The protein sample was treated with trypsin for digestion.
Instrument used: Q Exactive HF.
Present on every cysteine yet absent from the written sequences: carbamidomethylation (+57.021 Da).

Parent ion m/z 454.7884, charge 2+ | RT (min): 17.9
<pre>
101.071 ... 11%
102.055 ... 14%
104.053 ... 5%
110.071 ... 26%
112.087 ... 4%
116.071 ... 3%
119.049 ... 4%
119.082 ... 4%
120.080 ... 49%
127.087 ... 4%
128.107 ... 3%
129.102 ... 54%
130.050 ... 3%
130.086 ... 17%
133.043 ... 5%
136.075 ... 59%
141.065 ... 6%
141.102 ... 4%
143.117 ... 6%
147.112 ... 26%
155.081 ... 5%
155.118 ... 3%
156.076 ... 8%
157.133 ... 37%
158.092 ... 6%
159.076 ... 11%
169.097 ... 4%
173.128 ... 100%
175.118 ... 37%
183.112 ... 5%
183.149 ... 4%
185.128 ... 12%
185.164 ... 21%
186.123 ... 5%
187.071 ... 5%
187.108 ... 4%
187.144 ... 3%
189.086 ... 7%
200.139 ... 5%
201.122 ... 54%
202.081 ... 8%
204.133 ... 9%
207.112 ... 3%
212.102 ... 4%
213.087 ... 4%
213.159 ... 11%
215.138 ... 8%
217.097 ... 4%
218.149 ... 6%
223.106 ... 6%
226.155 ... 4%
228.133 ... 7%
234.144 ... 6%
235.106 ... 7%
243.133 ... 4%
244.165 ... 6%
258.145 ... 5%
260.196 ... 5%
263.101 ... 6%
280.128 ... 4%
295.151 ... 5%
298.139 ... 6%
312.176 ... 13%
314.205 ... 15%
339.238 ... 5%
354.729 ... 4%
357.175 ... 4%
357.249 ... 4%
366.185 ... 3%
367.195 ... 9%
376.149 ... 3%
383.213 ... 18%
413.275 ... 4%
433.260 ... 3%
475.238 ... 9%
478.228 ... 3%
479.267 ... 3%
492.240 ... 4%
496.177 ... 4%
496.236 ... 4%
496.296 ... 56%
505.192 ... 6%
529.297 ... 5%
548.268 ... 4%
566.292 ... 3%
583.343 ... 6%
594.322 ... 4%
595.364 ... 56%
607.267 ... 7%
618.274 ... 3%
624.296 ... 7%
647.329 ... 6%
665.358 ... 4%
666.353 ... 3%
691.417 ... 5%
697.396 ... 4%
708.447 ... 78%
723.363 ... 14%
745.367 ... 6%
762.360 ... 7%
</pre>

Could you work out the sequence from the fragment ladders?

The precursor's neutral mass is 907.562 Da, given m/z 454.7884 and charge 2+.

Series: y; read from: C-terminus; start: water plus a proton (19.018):
y1 175.118: +156.100 = R
y2 312.176: +137.058 = H
y3 383.213: +71.037 = A
y4 496.296: +113.083 = L/I
y5 595.364: +99.068 = V
y6 708.447: +113.083 = L/I
From the last y ion to the whole peptide (MH+): 200.12 = maybe L/I + S, or T + V; order not shown

The b ladder begins at 1.007 (a proton) and is read from the N-terminus:
b2 201.122: +200.115 = maybe L/I + S, or T + V; order not shown
b3 314.205: +113.083 = L/I
b4 413.275: +99.070 = V

What the steps support is [200.115]LVLAHR; they leave the rest open. Mass does not tell L from I, so L stands for either.

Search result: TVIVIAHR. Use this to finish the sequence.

TV accounts for the 200.115 gap (calc. 200.116).
Total: 907.560 Da calculated, 907.562 Da from the precursor.

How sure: 0.90
Next best: TVLVIAHR (prob. 0.05)
Peak labels (first sequence):
  110.071 H immonium
  112.087 R-NH3 immonium
  157.133 int IA-CO
  158.092 y1-NH3
  173.128 a2
  175.118 y1
  183.112 b2-H2O
  185.128 int IA
  185.164 int VI-CO
  201.122 b2
  213.159 int VI
  295.151 y2-NH3
  312.176 y2
  314.205 b3
  354.729 y6^2+
  366.185 y3-NH3
  383.213 y3
  413.275 b4
  479.267 y4-NH3
  496.296 y4
  595.364 y5
  691.417 y6-NH3
  708.447 y6